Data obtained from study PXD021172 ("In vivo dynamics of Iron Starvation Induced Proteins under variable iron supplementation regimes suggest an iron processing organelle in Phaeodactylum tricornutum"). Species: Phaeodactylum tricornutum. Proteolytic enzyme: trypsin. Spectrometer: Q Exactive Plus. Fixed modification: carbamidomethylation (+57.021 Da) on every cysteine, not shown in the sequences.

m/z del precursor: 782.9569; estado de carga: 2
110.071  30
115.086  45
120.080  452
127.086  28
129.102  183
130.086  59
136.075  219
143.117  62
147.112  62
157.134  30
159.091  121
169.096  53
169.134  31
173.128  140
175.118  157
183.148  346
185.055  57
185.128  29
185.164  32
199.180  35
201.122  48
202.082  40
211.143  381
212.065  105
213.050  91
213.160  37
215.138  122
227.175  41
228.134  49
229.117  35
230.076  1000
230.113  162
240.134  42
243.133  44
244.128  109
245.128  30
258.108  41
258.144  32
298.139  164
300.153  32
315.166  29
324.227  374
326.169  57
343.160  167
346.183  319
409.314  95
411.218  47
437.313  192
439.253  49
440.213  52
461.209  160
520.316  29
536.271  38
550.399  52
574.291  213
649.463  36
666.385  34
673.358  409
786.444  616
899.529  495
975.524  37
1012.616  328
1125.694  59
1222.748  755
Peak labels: 175.118 is y(1) +R, 346.183 is y(3) +NG, 461.209 is y(4) +D, 574.291 is y(5) +I, 673.358 is y(6) +V, 786.444 is y(7) +I, 899.529 is y(8) +I, 1012.616 is y(9) +L, 1125.694 is y(10) +L, 1222.748 is y(11) +P, 230.076 is b(2) +DN, 343.160 is b(3) +L, 440.213 is b(4) +P, 666.385 is b(6) +LL, 212.065 is b(2)-H2O, 213.050 is b(2)-NH3, 536.271 is b(5)-NH3, 202.082 is a(2), 315.166 is a(3), 183.148 is LP-CO internal, 185.164 is IV-CO internal, 199.180 is LL-CO internal, 201.122 is ID-CO internal, 211.143 is LP internal, 213.160 is IV internal, 227.175 is LL internal, 228.134 is NL internal, 229.117 is ID internal, 324.227 is LPL internal, 437.313 is LPLL internal, 649.463 is PLLIIV internal
Peptide: DNLPLLIIVIDNGR
Confidence: confident, 99%
Not ruled out: n/a
Modified residues: none; Monoisotopic mass: 1563.8984 Da; Mass error: +0.5 ppm; Bonds covered: 11 of 13; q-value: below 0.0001; Source protein: Transketolase-like pyrimidine-binding domain-containing protein (PTTT1_LOCUS10508, A0A8J9SH34); Location: 216-229; Organism: Phaeodactylum tricornutum; Stretches of unproven order: D1-N2, N12-G13